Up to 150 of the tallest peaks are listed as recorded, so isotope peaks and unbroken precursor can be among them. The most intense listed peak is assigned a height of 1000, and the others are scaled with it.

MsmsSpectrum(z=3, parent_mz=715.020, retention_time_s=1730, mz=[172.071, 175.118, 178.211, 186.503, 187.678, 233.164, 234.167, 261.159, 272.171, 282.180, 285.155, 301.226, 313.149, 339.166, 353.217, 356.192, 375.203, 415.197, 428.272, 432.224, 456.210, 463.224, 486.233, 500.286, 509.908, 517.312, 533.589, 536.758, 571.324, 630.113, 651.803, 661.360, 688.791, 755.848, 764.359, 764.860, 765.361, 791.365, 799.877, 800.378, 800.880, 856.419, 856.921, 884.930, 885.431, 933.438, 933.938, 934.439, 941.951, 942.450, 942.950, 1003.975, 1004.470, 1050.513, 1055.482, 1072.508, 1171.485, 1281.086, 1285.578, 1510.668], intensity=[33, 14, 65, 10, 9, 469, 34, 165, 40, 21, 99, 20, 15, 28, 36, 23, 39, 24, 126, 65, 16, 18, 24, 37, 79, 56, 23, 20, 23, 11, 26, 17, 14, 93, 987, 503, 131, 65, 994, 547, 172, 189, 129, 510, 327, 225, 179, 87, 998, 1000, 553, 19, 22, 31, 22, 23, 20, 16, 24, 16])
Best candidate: FLNGIAPQTENSSSGPDRPR
Confidence: very high, 99%
Other possibilities: none in contention
Mods: none | Formula: C90H143N29O32 | Monoisotopic mass: 2142.0454 Da | Matched intensity: 94% | Bond coverage: 10 of 19 | Measured neutral mass: 2142.038 Da | Stretches of unproven order: F1-L2, P7-Q8, T9-E10, N11-D17
Matched peaks: 175.118 y1; 272.171 y2; 428.272 y3; 1072.508 y10; 536.758 y10++; 651.803 y12++; 764.359 y14++; 799.877 y15++; 856.419 y16++; 884.930 y17++; 941.951 y18++; 261.159 b2; 375.203 b3; 432.224 b4; 1055.482 y10-NH3; 1285.578 y12-NH3; 755.848 y14-NH3++; 791.365 y15-NH3++; 933.438 y18-NH3++; 415.197 b4-NH3; 233.164 a2; 172.071 int NG; 282.180 int IAP; 285.155 int LNG; 356.192 int NGIA; 456.210 int PQTE; 234.167 a2 13C; 764.860 y14++ 13C; 765.361 y14++ 13C2; 800.378 y15++ 13C; 800.880 y15++ 13C2; 856.921 y16++ 13C; 885.431 y17++ 13C; 933.938 y18-NH3++ 13C; 934.439 y18-NH3++ 13C2; 942.450 y18++ 13C; 942.950 y18++ 13C2

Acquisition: The sample was taken from Mycolicibacterium smegmatis. Conditions of this sample: material: cells; genotype: CarD-FLAG; treatment: anhydrotetracycline induction; dose: 1 ng/mL anhydrotetracycline; time: exponential phase (6 h); medium: Middlebrook 7H9 with 0.2% glycerol and 0.05% Tween 80; extract: anti-FLAG immunoprecipitation eluate. Digest: trypsin. Acquired on Orbitrap Fusion Lumos with HCD.